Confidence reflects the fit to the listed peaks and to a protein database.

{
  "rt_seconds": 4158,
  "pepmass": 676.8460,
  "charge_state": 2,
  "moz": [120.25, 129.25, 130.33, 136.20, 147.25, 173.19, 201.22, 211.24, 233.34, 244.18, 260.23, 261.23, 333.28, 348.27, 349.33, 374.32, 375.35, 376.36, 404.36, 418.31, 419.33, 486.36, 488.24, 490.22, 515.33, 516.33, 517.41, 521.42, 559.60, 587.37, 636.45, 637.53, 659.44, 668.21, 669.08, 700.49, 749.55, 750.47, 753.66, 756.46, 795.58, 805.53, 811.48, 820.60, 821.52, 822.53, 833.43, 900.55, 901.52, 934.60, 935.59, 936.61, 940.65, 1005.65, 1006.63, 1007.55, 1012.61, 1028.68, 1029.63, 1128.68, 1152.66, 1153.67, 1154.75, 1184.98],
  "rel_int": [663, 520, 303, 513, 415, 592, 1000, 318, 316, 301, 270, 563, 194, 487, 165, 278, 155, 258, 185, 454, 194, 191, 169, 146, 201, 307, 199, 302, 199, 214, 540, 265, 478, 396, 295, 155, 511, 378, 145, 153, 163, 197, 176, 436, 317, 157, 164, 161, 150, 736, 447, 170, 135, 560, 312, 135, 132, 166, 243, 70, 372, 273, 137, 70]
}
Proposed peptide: AEFANAIDFINK (0.99)
Elemental formula: C62H93N15O19
Calculated mass: 1351.6772 Da
Mass error: +0.2 ppm
Matched intensity: 56%
Cleavages seen: 10 of 11
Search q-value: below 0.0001
Neutral mass: 1351.677 Da
Assignments: 201.22 -> b2 | 934.60 -> y8 | 120.25 -> imm F | 173.19 -> a2 | 261.23 -> y2 | 1005.65 -> y9 | 636.45 -> y5 | 129.25 -> y1-18 | 749.55 -> y6 | 348.27 -> b3 | 935.59 -> y8 isotope | 820.60 -> y7 | 147.25 -> y1 | 668.21 -> parent-18(2+) | 1152.66 -> y10 | 1006.63 -> y9 isotope | 516.33 -> b5-17 | 521.42 -> y4 | 374.32 -> y3 | 1153.67 -> y10 isotope | 637.53 -> y5 isotope | 587.37 -> b6-17 | 515.33 -> b5-18 | 419.33 -> b4 | 700.49 -> b7-17

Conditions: The sample analysed here came from Arabidopsis thaliana. Conditions of this sample: material: seedlings; time: 10 days old. Proteins were subjected to digestion with trypsin. Recorded on Orbitrap Fusion. Fragments were measured at unit resolution, so match them within 0.5 m/z.